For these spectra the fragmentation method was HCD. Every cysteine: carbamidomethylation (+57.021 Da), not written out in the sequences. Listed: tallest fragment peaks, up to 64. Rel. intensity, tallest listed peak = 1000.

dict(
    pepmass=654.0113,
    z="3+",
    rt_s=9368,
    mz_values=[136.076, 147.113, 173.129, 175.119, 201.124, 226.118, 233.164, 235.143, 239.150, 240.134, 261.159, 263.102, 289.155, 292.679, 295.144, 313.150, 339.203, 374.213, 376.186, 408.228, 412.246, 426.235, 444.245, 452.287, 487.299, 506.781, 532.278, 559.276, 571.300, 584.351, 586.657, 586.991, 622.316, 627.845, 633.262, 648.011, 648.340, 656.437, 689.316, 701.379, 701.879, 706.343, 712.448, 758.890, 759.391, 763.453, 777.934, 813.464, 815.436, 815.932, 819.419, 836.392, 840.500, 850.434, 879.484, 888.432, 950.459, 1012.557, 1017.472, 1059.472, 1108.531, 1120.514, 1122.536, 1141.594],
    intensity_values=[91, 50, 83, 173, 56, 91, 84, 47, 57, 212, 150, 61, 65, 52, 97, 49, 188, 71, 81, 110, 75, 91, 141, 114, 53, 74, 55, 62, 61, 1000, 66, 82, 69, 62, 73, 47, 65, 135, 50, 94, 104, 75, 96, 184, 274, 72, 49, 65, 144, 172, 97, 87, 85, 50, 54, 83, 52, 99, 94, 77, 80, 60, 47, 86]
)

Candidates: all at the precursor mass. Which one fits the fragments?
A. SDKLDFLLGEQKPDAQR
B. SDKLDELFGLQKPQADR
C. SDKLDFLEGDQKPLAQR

Answer: C
For the b and y ions, the match counts are 13 for A, 9 for B and 21 for C.

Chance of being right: 0.99
Ions assigned: 584.351 y5, 759.391 y13 2+ isotope, 758.890 y13 2+, 175.119 y1, 815.932 y14 2+ isotope, 261.159 FL internal, 815.436 y14 2+, 444.245 b4, 701.879 y12 2+ isotope, 1012.557 y9, 819.419 b7, 712.448 y6, 701.379 y12 2+, 426.235 b4-H2O, 1141.594 y10, 840.500 y7, 233.164 FL-CO internal, 586.991 y15 3+ isotope, 376.186 LDF internal, 412.246 y7-NH3 2+, 706.343 b6, 506.781 y9 2+, 374.213 y3, 586.657 y15 3+, 648.340 parent-NH3 3+, 627.845 y11 2+, 559.276 b5, 263.102 DF internal, 571.300 y10 2+, 1120.514 b10, 879.484 y15 2+, 487.299 y4, 292.679 y5 2+, 689.316 b6-NH3, 313.150 b3-H2O, 648.011 parent-H2O 3+